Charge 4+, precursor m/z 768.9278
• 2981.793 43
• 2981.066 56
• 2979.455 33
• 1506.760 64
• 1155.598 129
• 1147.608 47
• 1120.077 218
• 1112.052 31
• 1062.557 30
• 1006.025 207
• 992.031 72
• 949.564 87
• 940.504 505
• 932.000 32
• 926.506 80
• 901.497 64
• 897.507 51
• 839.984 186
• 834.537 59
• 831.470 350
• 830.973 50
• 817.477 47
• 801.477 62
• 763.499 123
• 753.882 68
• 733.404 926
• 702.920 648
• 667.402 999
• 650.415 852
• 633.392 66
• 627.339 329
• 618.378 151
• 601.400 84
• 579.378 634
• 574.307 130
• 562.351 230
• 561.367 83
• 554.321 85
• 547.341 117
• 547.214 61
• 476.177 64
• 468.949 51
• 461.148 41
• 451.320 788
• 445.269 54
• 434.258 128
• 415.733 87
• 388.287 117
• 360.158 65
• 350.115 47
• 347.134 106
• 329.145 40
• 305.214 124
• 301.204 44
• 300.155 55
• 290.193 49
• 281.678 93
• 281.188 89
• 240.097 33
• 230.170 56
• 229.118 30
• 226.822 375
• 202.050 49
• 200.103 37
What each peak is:
451.32	y1 +K(tmtpro)
579.38	y2 +Q
290.19	y2(2+)
650.42	y3 +A
763.50	y4 +L
834.54	y5 +A
949.56	y6 +D
434.26	b1 +(tmtpro)-E
547.34	b2 +I
618.38	b3 +A
733.40	b4 +D
901.50	b6 +PA
667.40	b7(2+) +K(tmtpro)
702.92	b8(2+) +A
831.47	b10(2+) +EQ
940.50	b11(2+) +W(diox)
1006.03	b12(2+) +M
1062.56	b13(2+) +L
1120.08	b14(2+) +D
1155.60	b15(2+) +A
561.37	y2-18
562.35	y2-17
281.68	y2-17(2+)
633.39	y3-17
932.00	b11-17(2+)
200.10	int(AQ)
229.12	int(LD)
300.16	int(IAD)
329.15	int(AEQ)
347.13	int(QW(diox))
350.12	int(W(diox)M)
360.16	int(MLD)
476.18	int(EQW(diox))
547.21	int(AEQW(diox))
601.40	int(PAK(tmtpro))
801.48	int(PAK(tmtpro)AE)
305.21	tag ion
Interpretation: (tmtpro)-EIADPAK(tmtpro)AEQW(diox)MLDALAQK(tmtpro)
Match probability: 65%
Other candidates: (tmtpro)-EIADPAK(tmtpro)AEQW(diox)MIDALAQK(tmtpro) (25%)
Precursor neutral mass: 3071.682 Da

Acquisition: The peptides come from proteins digested with trypsin. Tandem mass spectra were obtained on Orbitrap Fusion Lumos.